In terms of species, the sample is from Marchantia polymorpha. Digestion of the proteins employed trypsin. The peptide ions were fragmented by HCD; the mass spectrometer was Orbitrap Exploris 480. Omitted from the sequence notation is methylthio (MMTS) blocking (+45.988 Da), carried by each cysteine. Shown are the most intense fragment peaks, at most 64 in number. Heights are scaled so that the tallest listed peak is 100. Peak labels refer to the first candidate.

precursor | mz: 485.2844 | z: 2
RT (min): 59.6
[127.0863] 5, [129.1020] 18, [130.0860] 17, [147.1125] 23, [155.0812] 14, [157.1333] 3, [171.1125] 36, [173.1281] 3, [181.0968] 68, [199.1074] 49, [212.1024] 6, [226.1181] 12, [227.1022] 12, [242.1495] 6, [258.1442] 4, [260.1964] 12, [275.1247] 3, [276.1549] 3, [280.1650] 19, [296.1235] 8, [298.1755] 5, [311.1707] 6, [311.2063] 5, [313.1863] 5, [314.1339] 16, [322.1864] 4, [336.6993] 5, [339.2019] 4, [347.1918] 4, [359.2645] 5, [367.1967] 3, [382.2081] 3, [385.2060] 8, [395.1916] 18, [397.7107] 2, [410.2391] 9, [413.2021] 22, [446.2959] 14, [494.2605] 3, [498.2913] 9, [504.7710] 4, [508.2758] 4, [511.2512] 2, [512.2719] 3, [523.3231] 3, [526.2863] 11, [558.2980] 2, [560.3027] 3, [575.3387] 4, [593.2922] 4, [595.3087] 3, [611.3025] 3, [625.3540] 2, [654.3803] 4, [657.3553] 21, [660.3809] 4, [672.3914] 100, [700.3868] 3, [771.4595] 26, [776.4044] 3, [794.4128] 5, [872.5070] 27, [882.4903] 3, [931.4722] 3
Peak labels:
  129.1020 y1-H2O
  130.0860 y1-NH3
  147.1125 y1
  171.1125 a2
  181.0968 b2-H2O
  199.1074 b2
  227.1022 internal-PE
  260.1964 y2
  280.1650 b3-H2O
  296.1235 internal-PES-H2O
  298.1755 b3
  314.1339 internal-PES
  336.6993 y6++
  359.2645 y3
  413.2021 internal-VPES
  446.2959 y4
  526.2863 internal-PESVL
  575.3387 y5
  593.2922 b6-H2O
  611.3025 b6
  654.3803 y6-H2O
  672.3914 y6
  771.4595 y7
  872.5070 y8
Rank 1: PTVPESVLK [high]
Chemical formula: C44H76N10O14
Monoisotopic mass: 968.5542 Da
Error: -0.0 ppm
Explained intensity: 71%
From protein: Ribosomal protein L30 ferredoxin-like fold domain-containing protein (AXG93_4492s1460, A0A176W789)
Position in protein: 9-17
Precursor neutral mass: 968.554 Da
Residues the ladder does not order: none